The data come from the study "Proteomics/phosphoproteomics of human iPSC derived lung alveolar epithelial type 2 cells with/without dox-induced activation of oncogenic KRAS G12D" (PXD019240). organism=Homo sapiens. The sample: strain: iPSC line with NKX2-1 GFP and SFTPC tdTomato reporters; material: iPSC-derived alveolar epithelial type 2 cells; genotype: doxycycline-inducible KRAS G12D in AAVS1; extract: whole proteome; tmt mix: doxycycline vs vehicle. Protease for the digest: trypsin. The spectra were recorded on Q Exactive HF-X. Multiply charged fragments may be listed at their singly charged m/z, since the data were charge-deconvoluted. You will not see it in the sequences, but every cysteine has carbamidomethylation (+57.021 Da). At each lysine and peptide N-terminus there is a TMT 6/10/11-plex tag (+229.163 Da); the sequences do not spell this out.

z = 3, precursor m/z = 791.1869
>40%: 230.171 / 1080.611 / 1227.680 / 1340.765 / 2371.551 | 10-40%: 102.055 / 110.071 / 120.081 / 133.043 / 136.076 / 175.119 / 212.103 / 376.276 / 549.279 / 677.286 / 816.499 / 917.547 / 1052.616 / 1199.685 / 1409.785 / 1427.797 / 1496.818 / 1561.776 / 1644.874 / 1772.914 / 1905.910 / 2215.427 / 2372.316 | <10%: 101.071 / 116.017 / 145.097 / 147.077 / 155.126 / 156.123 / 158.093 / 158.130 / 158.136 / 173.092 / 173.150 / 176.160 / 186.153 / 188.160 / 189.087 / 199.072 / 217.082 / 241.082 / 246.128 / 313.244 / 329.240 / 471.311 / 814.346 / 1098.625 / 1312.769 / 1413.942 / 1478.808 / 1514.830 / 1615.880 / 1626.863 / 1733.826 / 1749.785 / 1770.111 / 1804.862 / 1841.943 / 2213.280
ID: VLKQKEVEQLIK (prob. 0.90)
PTMs: only the fixed ones
Intensity explained: 21%
Cleavages seen: 4 of 11
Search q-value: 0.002
Precursor neutral mass: 2370.539 Da
Order taken from the database: L2-E6, V7-Q9
Explained peaks: tag ion = 230.171; precursor = 2371.551; imm(E) = 102.055; y1 = 376.276; b1 = 329.240; imm(Q) = 101.071; b9 = 1770.111; b6 = 1413.942